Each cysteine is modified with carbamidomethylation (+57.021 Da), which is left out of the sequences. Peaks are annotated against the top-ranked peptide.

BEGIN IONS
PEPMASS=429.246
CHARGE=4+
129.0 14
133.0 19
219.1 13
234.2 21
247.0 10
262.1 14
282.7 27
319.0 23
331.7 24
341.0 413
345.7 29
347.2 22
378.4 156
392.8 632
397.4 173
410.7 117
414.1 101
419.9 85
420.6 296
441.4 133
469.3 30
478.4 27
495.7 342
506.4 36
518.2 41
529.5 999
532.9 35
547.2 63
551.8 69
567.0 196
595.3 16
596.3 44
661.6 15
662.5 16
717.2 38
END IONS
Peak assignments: 506.4 (y_4), 567.0 (y_10^2), 378.4 (y_10^3), 441.4 (y_12^3 +GK(+4.03)), 495.7 (y_13^3 +Y), 529.5 (y_14^3 +T)
Proposed sequence: GATYGK(+4.03)PVHHGVNQLK(+4.03) (very high, 99%)
Formula: C76H112[2H]8N24O21; Calculated monoisotopic mass: 1712.9562 Da; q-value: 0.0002; Species: Homo sapiens; Neutral mass: 1712.955 Da; Order not shown by the fragments: G1-A2, G5-K6, P7-V12, N13-K16

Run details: Sample species: Homo sapiens. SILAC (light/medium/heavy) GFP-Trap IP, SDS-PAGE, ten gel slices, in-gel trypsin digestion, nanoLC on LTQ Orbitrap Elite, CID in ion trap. Sample conditions: strain: Flp-In T-REx 293; material: cells; time: 3 h induction. The peptides come from proteins digested with trypsin. The data come from LTQ Orbitrap Elite. Fragment tolerance: 0.5 m/z.